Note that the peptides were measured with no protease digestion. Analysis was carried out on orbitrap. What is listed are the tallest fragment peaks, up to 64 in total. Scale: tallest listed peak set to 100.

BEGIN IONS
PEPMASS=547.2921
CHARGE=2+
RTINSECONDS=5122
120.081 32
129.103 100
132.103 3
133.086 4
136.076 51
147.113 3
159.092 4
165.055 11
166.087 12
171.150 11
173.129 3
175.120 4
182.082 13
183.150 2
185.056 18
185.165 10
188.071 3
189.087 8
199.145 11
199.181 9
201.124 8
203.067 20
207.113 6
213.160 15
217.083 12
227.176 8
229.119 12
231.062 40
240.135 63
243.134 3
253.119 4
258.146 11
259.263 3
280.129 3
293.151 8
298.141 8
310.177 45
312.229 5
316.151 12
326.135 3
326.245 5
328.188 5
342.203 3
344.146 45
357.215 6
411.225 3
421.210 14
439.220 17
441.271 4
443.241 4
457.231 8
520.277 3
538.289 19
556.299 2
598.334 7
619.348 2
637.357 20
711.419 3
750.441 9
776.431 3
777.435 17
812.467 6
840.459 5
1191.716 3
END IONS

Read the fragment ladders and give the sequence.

The neutral mass is 1092.570 Da for the 2+ precursor at m/z 547.2921.

y series, read from the C-terminus, starting from water plus a proton (19.018):
y1 182.082: +163.064 = Y
y2 310.177: +128.095 = K
y3 439.220: +129.043 = E
y4 538.289: +99.069 = V
y5 637.357: +99.068 = V
y6 750.441: +113.084 = L/I
Last y ion to MH+: 343.14 = an open gap

The b-ion series, read from the N-terminus, with a start of 1.007 (one proton):
b2 231.062: +230.055 = maybe D + D
b3 344.146: +113.084 = L/I
b4 457.231: +113.085 = L/I
b5 556.299: +99.068 = V

The steps fix [230.055 Da]LLVVEKY, where a mass stands for residues that they leave open. I and L are not distinguished.

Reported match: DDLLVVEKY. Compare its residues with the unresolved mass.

DD weighs 230.054, for the gap of 230.055.
The whole peptide comes to 1092.570 Da, against 1092.570 measured.

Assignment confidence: 99%
Fragment ions: 136.08 (imm. Y) | 171.15 (int VV-CO) | 182.08 (y(1)) | 185.17 (int LV-CO) | 199.15 (int VV) | 199.18 (int LL-CO) | 201.12 (int DL-CO) | 203.07 (a(2)) | 213.16 (int LV) | 227.18 (int LL) | 229.12 (int DL) | 231.06 (b(2)) | 240.14 (int EK-H2O) | 258.15 (int EK) | 293.15 (y(2)-NH3) | 310.18 (y(2)) | 312.23 (int LVV) | 316.15 (a(3)) | 326.14 (b(3)-H2O) | 326.25 (int LLV) | 328.19 (int VVE) | 342.20 (int DLL) | 344.15 (b(3)) | 357.22 (int VEK) | 421.21 (y(3)-H2O) | 439.22 (y(3)) | 441.27 (int DLLV) | 457.23 (b(4)) | 520.28 (y(4)-H2O) | 538.29 (y(4)) | 556.30 (b(5)) | 619.35 (y(5)-H2O) | 637.36 (y(5)) | 750.44 (y(6))